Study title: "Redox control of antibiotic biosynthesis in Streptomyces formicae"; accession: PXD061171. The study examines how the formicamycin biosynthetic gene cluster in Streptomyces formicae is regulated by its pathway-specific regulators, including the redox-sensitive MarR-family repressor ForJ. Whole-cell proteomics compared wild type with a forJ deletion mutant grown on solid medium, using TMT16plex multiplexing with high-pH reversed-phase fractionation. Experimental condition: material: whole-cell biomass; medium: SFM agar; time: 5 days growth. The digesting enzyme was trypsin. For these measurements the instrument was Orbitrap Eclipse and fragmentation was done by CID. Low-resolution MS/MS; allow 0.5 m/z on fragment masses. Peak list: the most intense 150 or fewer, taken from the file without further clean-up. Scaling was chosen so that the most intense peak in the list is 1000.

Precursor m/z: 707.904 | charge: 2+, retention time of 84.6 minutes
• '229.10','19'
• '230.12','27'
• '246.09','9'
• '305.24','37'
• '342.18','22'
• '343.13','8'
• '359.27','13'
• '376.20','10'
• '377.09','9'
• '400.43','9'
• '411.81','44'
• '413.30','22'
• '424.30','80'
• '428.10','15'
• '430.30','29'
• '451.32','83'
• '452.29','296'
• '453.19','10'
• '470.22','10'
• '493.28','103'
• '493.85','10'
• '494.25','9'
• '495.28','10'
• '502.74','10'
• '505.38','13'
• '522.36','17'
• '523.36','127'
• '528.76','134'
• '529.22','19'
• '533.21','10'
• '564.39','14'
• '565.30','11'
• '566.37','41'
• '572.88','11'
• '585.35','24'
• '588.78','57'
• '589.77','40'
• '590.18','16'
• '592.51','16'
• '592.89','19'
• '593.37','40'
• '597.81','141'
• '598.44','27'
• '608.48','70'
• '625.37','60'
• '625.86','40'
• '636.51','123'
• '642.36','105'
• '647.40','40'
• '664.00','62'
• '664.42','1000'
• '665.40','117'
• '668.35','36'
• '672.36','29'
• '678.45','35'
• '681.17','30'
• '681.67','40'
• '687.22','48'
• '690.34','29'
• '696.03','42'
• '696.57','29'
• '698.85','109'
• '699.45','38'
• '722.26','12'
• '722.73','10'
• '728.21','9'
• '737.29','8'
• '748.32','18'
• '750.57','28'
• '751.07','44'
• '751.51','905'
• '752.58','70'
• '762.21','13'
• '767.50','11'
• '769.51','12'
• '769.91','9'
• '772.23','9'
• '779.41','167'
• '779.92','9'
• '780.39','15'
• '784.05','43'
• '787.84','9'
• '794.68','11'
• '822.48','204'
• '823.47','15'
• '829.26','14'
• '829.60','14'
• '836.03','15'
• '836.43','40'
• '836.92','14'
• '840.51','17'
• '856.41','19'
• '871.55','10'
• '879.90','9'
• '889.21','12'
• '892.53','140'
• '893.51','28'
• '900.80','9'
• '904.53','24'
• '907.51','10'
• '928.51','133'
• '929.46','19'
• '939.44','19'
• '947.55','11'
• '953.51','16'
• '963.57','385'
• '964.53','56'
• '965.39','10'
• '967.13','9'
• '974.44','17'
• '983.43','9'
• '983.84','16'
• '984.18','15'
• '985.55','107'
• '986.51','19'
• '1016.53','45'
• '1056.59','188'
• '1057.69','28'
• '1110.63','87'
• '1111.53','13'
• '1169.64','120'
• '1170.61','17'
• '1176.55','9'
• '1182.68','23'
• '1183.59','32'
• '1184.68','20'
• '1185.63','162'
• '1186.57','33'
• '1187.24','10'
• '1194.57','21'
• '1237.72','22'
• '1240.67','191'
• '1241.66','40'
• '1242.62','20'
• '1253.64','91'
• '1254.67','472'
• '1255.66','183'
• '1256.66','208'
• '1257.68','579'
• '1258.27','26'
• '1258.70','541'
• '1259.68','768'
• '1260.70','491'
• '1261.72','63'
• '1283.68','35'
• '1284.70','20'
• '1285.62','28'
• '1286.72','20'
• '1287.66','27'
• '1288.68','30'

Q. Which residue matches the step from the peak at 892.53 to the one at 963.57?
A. Here the gap is 71.04, a match for alanine (A) with its residue mass of 71.04.

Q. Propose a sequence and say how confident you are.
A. [+304.2071]-FAIDAYALAR
Chance of being right: 99%

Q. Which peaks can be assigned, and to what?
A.
430.30 → y4
593.37 → y5
664.42 → y6
779.41 → y7
892.53 → y8
963.57 → y9
452.29 → b1
523.36 → b2
636.51 → b3
751.51 → b4
822.48 → b5
985.55 → b6
1056.59 → b7
1169.64 → b8
1240.67 → b9
342.18 → y3-NH3
413.30 → y4-NH3
647.40 → y6-NH3
424.30 → a1
608.48 → a3
698.85 → precursor-H2O++
453.19 → b1 M+1
665.40 → y6 M+1
752.58 → b4 M+1
823.47 → b5 M+1
893.51 → y8 M+1
964.53 → y9 M+1
986.51 → b6 M+1
1057.69 → b7 M+1
1170.61 → b8 M+1
1241.66 → b9 M+1

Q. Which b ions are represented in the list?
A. b1, b2, b3, b4, b5, b6, b7, b8 and b9.

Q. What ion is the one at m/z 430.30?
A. m/z 430.30 is due to y4, that is, the last 4 residues (ALAR), charge 1+.